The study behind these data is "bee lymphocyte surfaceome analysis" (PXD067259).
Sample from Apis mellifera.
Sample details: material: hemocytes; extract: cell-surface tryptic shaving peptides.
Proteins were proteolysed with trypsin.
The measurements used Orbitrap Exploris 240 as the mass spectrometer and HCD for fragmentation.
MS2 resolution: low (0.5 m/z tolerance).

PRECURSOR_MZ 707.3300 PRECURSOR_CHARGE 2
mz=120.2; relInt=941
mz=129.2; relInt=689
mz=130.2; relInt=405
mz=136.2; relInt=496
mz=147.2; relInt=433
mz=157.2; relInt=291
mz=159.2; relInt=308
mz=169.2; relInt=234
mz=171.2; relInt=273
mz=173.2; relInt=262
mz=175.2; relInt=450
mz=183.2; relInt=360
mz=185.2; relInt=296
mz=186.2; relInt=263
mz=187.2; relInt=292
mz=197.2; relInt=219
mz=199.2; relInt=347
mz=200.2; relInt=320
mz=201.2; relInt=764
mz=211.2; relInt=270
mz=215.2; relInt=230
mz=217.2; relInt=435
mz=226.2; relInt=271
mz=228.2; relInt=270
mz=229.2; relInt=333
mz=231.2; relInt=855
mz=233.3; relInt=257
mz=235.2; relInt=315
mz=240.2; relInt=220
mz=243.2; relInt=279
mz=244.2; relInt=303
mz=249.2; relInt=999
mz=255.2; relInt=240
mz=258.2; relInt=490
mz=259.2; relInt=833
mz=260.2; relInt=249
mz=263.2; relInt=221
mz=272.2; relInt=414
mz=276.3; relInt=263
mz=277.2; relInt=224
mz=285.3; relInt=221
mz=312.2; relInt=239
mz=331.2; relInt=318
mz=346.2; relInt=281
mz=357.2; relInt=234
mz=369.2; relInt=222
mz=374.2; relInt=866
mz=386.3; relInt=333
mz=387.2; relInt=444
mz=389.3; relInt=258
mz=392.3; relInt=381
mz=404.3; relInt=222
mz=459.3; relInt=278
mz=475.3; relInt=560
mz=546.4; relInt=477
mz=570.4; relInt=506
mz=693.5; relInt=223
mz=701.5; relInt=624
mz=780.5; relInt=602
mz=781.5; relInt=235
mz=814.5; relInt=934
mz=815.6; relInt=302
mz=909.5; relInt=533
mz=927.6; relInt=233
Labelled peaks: 147.2 [y1], 276.3 [y2], 404.3 [y3], 475.3 [y4], 546.4 [y5], 693.5 [y6], 780.5 [y7], 909.5 [y8], 277.2 [b2], 392.3 [b3], 129.2 [y1-H2O], 374.2 [b3-H2O], 249.2 [a2], 120.2 [immonium F], 781.5 [y7 13C]
Proposed peptides: {"EFDIESFAAQEK": 0.99}
Calculated mass: 1412.6460 Da | Intensity explained: 30% | Bond coverage: 10 of 11 | Source protein: Guanine nucleotide-binding protein-like 3 homolog (724161, A0A7M7FYG8) | Residues: 435-446 | Species: Apis mellifera | Precursor neutral mass: 1412.645 Da